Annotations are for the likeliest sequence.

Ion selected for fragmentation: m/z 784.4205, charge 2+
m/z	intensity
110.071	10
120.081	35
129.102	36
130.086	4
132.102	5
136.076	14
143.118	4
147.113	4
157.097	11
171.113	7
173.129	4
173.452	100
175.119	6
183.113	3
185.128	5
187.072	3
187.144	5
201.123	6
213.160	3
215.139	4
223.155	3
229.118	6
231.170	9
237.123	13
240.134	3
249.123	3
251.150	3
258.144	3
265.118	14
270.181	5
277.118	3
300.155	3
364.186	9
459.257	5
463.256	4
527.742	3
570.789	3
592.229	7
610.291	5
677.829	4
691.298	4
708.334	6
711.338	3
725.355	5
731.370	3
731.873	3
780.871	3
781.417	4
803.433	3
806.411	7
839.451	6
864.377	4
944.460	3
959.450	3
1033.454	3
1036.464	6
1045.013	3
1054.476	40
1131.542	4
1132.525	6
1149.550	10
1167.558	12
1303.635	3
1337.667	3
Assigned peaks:
132.102 → y1
136.076 → imm Y
213.160 → y2-H2O
231.170 → y2
237.123 → a2
265.118 → b2
270.181 → y3-H2O
364.186 → b3
463.256 → b4
610.291 → b5
711.338 → b6
806.411 → b7-H2O
1036.464 → b9-H2O
1054.476 → b9
1149.550 → b10-H2O
1167.558 → b10
1337.667 → b12
Best hit: TYVVM(+15.99)TIDDILGVL
Certainty: 0.99
Mods: oxidation on M5
Intensity explained: 31%
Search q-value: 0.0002
From protein: Co-chaperonin GroES (groS, A0AA86AKR5)
Residues: 75-88
Stretches of unproven order: T1-Y2, I7-D9, L11-G12

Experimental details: Species listed for the study: Sulfurospirillum multivorans and Sulfurospirillum cavolei NBRC 109482. Experimental condition: material: cells; extract: crude extract, short SDS gel cleanup. enzyme=trypsin. MS instrument: Orbitrap Fusion | fragmentation: HCD.